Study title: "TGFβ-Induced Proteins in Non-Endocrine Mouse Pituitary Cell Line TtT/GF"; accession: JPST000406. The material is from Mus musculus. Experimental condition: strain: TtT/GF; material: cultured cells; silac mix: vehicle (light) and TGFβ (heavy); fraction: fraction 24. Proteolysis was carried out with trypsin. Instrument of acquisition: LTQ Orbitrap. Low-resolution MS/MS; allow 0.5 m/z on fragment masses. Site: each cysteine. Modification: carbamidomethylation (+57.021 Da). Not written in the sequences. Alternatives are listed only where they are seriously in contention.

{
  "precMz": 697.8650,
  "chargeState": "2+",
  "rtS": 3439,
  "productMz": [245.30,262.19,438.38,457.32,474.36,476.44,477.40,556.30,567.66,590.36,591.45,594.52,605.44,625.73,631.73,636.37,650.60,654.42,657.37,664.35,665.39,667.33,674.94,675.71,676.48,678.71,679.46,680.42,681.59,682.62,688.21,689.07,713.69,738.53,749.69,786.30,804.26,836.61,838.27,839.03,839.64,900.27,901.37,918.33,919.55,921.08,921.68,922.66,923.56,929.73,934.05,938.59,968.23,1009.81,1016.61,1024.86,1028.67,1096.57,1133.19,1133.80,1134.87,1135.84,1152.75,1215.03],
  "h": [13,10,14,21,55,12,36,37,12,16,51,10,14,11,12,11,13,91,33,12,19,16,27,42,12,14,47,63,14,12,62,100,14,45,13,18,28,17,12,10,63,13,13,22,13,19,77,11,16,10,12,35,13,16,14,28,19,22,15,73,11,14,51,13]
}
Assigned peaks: 457.32 b5, 477.40 y4, 556.30 b6, 591.45 y5, 657.37 b7, 689.07 p-H2O²⁺, 738.53 y6, 839.64 y7, 938.59 y8
Sequence: GWAAAVTFNPQAR[+6.0201] 99%
Formula: C57[13C]6H93N19O17
Precursor mass error: -3.1 ppm
Bond coverage: 5 of 12
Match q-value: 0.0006